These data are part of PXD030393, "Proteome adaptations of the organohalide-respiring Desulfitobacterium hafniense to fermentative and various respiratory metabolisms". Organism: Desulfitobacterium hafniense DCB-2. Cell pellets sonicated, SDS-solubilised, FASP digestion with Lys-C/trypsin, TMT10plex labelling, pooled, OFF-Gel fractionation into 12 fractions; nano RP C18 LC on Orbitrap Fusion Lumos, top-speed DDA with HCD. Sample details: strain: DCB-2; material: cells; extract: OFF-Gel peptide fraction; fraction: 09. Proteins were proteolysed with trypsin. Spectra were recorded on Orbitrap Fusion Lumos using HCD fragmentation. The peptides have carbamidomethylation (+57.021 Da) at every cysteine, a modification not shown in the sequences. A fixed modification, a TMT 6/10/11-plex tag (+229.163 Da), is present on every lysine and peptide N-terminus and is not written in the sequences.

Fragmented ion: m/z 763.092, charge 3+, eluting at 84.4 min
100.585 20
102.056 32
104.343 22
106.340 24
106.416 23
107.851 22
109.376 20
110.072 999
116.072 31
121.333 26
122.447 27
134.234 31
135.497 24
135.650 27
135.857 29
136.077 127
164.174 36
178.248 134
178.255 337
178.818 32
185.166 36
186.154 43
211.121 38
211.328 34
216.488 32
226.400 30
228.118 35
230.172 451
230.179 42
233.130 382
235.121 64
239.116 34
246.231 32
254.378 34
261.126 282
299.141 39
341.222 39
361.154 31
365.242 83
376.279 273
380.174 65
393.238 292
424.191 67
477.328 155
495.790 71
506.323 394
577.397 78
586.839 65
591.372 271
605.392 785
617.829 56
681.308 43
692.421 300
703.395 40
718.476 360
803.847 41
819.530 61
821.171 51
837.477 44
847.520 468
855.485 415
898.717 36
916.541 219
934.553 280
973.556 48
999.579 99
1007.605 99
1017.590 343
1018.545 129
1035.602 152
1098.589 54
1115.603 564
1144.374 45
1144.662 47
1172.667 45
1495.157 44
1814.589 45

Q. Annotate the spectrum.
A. 102.056 imm. E | 110.072 imm. H | 136.077 imm. Y | 211.121 int(TH-CO) | 230.172 cleaved tag | 233.130 int(PY-CO) | 235.121 int(HP) | 239.116 int(TH) | 261.126 int(PY) | 365.242 a1 | 376.279 y1 | 393.238 b1 | 424.191 int(PYY) | 477.328 y2 | 506.323 b2 | 577.397 a3 | 586.839 b8++ | 591.372 y3 | 605.392 b3 | 617.829 y8-H2O++ | 692.421 y4 | 718.476 b4 | 819.530 a5 | 837.477 y5-H2O | 847.520 b5 | 855.485 y5 | 916.541 b6-H2O | 934.553 b6 | 1007.605 a7 | 1017.590 b7-H2O | 1018.545 y6 | 1035.602 b7 | 1115.603 y7 | 1144.662 a8 | 1172.667 b8

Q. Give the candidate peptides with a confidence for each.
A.
  YIVIESTHPYYTNTK | 99%

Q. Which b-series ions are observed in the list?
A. b1, b2, b3, b4, b5, b6, b7 and b8.

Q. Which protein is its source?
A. Peptidase M23 (Dhaf_3808, B8FRR4), residues 95 to 109.